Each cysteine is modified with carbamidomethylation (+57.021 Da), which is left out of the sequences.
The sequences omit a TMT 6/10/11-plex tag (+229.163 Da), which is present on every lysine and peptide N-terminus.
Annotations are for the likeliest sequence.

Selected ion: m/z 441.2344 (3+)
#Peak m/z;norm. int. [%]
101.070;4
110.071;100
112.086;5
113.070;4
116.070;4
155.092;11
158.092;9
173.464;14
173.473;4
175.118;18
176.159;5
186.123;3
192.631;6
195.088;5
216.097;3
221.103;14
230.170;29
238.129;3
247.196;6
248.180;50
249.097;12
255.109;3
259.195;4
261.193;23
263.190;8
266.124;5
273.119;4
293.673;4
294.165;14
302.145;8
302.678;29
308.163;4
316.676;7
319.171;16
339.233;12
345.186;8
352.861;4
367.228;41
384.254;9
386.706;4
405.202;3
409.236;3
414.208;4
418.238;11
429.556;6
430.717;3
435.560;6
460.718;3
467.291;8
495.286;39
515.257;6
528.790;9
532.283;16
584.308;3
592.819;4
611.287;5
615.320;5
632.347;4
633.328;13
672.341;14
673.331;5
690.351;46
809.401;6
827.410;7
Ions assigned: Q immonium = 101.070 | H immonium = 110.071 | R-17 immonium = 112.086 | y1-17 = 158.092 | y1 = 175.118 | int(HG) = 195.088 | int(TN) = 216.097 | tag ion = 230.170 | int(QH-28) = 238.129 | int(GTN-18) = 255.109 | int(QH) = 266.124 | int(GTN) = 273.119 | y3-17 = 302.145 | b3-17^2 = 308.163 | b3^2 = 316.676 | y3 = 319.171 | a1 = 339.233 | b4^2 = 345.186 | b1 = 367.228 | b5-18^2 = 386.706 | y8-18^2 = 405.202 | y8^2 = 414.208 | y4 = 418.238 | parent-17^3 = 435.560 | a2 = 467.291 | b2 = 495.286 | y5-17 = 515.257 | y5 = 532.283 | b3-17 = 615.320 | b3 = 632.347 | y6 = 633.328 | b4-17 = 672.341 | y7-17 = 673.331 | y7 = 690.351 | y8-18 = 809.401 | y8 = 827.410
Proposed peptide: HQHGTNVGSR, probability 99%
Molecular formula: C51[13C]4H89N20[15N]O17; Monoisotopic mass: 1320.6850 Da; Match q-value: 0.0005; Source protein: Glucanase (CTHT_0031000, G0S477); Location: 117-126; Order not shown by the fragments: G8-S9

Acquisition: Biological source: Thermochaetoides thermophila. The peptides result from digestion with trypsin. Spectra from Q Exactive Plus, fragmentation method HCD.